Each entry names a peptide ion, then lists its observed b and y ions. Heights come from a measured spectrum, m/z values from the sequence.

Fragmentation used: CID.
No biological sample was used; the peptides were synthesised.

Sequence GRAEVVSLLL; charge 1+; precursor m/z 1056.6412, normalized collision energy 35
414.2096 22 b4
513.2780 8 b5
612.3464 20 b6
699.3784 18 b7
812.4625 51 b8
925.5466 100 b9
999.6197 2 y9

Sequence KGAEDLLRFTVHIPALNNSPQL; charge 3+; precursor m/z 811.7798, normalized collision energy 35
357.2133 23 y3
444.2453 3 y4
501.2303 2 b5
615.8457 4 b11++
672.3311 4 y6
684.3751 19 b12++
727.3985 14 b7
740.9172 100 b13++
785.4152 3 y7
789.4435 2 b14++
824.9621 6 b15++
881.5042 17 b16++
883.4996 1 b8
938.5256 12 b17++
953.5051 32 y9
967.0545 5 y17++
995.5471 20 b18++
1024.5680 3 y18++
1030.5680 22 b9
1039.0631 96 b19++
1066.5891 3 y10
1087.5895 6 b20++
1089.0894 3 y19++
1124.6079 2 y20++
1151.6188 7 b21++
1153.1185 12 y21++
1203.6481 2 y11
1230.6841 2 b11
1480.8270 4 b13

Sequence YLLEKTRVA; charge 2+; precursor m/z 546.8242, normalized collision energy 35
189.1234 2 y2
277.1547 44 b2
287.6872 4 y5++
345.2245 13 y3
352.2085 3 y6++
390.2387 12 b3
408.7505 100 y7++
446.2722 46 y4
452.7662 44 b7++
465.2926 31 y8++
502.3004 40 b8++
519.2813 12 b4
574.3671 57 y5
647.3763 3 b5
703.4097 60 y6
748.4240 4 b6
816.4938 72 y7
904.5251 3 b7
929.5778 1 y8

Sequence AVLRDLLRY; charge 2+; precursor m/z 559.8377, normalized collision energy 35
182.0812 6 y1
338.1823 11 y2
440.2980 22 b4
451.2664 11 y3
469.3007 100 b8++
474.7849 6 y7++
555.3250 39 b5
564.3504 39 y4
668.4090 17 b6
679.3774 28 y5
781.4930 44 b7